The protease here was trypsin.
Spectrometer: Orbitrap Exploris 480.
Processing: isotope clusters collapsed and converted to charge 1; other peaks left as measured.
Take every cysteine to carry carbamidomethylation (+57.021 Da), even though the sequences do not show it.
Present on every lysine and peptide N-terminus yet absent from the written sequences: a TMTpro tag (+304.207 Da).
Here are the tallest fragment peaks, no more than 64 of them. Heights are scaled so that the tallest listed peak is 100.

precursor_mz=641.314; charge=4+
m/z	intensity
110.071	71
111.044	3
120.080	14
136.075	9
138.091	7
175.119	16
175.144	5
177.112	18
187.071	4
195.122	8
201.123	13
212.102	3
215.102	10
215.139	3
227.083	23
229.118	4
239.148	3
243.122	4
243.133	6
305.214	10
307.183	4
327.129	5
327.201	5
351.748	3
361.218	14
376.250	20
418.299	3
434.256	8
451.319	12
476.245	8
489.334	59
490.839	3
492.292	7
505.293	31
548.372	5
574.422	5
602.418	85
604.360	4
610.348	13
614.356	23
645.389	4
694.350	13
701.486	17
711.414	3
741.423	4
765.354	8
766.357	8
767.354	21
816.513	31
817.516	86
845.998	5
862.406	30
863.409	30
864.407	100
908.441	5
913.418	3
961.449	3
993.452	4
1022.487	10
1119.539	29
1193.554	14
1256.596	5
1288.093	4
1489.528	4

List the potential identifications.
EAHVYCEIHPNDVSDAFVR (0.99)

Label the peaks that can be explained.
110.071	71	imm H
111.044	3	unassigned
120.080	14	imm F
136.075	9	imm Y
138.091	7	unassigned
175.119	16	y1
175.144	5	unassigned
177.112	18	unassigned
187.071	4	unassigned
195.122	8	unassigned
201.123	13	unassigned
212.102	3	unassigned
215.102	10	unassigned
215.139	3	unassigned
227.083	23	unassigned
229.118	4	unassigned
239.148	3	unassigned
243.122	4	unassigned
243.133	6	unassigned
305.214	10	whole tag
307.183	4	unassigned
327.129	5	internal PND
327.201	5	unassigned
351.748	3	unassigned
361.218	14	unassigned
376.250	20	unassigned
418.299	3	unassigned
434.256	8	b1
451.319	12	unassigned
476.245	8	unassigned
489.334	59	unassigned
490.839	3	unassigned
492.292	7	y4
505.293	31	b2
548.372	5	unassigned
574.422	5	unassigned
602.418	85	unassigned
604.360	4	unassigned
610.348	13	unassigned
614.356	23	a3
645.389	4	unassigned
694.350	13	y6
701.486	17	unassigned
711.414	3	unassigned
741.423	4	b4
765.354	8	unassigned
766.357	8	unassigned
767.354	21	unassigned
816.513	31	unassigned
817.516	86	unassigned
845.998	5	unassigned
862.406	30	unassigned
863.409	30	unassigned
864.407	100	unassigned
908.441	5	y8
913.418	3	unassigned
961.449	3	unassigned
993.452	4	unassigned
1022.487	10	y9
1119.539	29	y10
1193.554	14	b7
1256.596	5	y11
1288.093	4	unassigned
1489.528	4	unassigned

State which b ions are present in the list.
b1, b2, b4 and b7.